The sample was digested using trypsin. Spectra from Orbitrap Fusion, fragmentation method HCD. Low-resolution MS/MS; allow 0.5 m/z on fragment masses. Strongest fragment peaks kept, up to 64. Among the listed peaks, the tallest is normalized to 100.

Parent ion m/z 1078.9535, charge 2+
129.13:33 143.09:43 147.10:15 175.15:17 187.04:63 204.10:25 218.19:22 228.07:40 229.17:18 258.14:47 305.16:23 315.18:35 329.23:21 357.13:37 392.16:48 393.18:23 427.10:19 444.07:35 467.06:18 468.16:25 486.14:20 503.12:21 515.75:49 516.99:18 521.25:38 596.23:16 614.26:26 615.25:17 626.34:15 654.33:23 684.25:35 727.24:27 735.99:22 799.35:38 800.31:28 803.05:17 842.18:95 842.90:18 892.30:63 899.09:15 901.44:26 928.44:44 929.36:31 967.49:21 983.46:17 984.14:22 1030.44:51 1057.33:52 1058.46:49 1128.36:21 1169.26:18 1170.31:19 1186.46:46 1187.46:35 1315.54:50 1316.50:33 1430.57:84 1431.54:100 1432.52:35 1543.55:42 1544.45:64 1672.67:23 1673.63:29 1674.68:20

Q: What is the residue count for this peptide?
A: A total of 19 residues.

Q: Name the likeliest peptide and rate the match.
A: GLGEQELDEEEEDYESSAK
Match confidence: very strong, 99%

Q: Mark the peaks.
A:
- 129.13: y1-H2O
- 143.09: a2
- 147.10: y1
- 218.19: y2
- 228.07: b3
- 305.16: y3
- 329.23: a4
- 357.13: b4
- 392.16: y4
- 467.06: b5-H2O
- 468.16: b5-NH3
- 503.12: y5-H2O
- 521.25: y5
- 596.23: b6-H2O
- 614.26: b6
- 684.25: y6
- 727.24: b7
- 799.35: y7
- 928.44: y8
- 929.36: y8 isotope
- 1057.33: y9
- 1186.46: y10
- 1187.46: y10 isotope
- 1315.54: y11
- 1316.50: y11 isotope
- 1430.57: y12
- 1543.55: y13
- 1672.67: y14
- 1673.63: y14 isotope

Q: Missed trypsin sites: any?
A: Zero.

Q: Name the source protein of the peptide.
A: Leucyl-cystinyl aminopeptidase (lnpep.L, Q5U5D5), residues 56 to 74 (shared; other genes: 1).

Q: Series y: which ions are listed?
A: y1, y2, y3, y4, y5, y6, y7, y8, y9, y10, y11, y12, y13 and y14.